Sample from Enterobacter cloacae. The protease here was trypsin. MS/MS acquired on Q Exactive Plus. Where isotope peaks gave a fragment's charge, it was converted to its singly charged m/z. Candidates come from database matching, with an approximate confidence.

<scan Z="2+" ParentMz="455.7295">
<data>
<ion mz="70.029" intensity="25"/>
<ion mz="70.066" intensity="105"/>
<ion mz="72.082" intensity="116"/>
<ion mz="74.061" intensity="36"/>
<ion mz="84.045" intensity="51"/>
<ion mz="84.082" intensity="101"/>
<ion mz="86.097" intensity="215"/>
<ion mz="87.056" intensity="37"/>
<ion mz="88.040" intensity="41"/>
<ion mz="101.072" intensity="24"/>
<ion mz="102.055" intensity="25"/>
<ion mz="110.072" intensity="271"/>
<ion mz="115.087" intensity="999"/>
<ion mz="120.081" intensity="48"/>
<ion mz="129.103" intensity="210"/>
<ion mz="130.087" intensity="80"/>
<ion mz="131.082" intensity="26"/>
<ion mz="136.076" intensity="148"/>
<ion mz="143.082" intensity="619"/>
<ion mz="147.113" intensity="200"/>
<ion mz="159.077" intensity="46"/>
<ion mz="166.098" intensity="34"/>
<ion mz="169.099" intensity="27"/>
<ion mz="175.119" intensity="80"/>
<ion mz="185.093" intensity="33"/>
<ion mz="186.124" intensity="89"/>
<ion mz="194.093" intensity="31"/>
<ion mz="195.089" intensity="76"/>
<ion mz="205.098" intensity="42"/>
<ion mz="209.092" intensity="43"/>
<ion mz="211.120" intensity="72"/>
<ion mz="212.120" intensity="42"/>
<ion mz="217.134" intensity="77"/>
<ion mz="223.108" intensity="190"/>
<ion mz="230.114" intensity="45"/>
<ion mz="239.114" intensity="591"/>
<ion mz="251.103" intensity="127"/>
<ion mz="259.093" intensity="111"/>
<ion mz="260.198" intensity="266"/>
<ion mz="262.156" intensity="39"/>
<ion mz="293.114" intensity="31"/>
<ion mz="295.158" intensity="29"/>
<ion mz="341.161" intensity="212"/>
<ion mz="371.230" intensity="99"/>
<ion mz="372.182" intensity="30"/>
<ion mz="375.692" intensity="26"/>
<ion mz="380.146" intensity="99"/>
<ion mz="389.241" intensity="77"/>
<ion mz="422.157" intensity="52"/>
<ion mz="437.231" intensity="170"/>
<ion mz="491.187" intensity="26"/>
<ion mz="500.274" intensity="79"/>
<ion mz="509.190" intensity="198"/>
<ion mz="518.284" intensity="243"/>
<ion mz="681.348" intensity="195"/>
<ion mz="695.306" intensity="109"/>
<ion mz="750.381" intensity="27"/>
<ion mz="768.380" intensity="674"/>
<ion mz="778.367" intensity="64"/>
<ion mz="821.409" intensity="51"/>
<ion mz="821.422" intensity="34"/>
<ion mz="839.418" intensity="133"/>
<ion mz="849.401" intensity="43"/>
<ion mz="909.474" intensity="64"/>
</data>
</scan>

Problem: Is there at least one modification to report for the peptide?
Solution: No modification to report.

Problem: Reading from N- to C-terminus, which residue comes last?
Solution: K (lysine).

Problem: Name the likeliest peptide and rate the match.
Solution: AASYEEIK
Estimated probability: 0.99

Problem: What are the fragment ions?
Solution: 147.113: y1; 260.198: y2; 389.241: y3; 518.284: y4; 681.348: y5; 768.380: y6; 839.418: y7; 143.082: b2; 230.114: b3; 129.103: y1-H2O; 130.087: y1-NH3; 371.230: y3-H2O; 500.274: y4-H2O; 375.692: y6-H2O 2+; 821.409: y7-H2O; 115.087: a2; 131.082: internal-AS-CO; 159.077: internal-AS; 223.108: internal-SY-CO; 251.103: internal-SY; 259.093: internal-EE; 293.114: internal-YE; 380.146: internal-SYE; 422.157: internal-YEE; 509.190: internal-SYEE; 84.045: immonium E-H2O; 84.082: immonium K-NH3; 86.097: immonium L/I; 102.055: immonium E; 136.076: immonium Y

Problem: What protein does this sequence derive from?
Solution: Glyceraldehyde-3-phosphate dehydrogenase (gapA, A0A144BID5), residues 250 to 257 (shared; other genes: 2).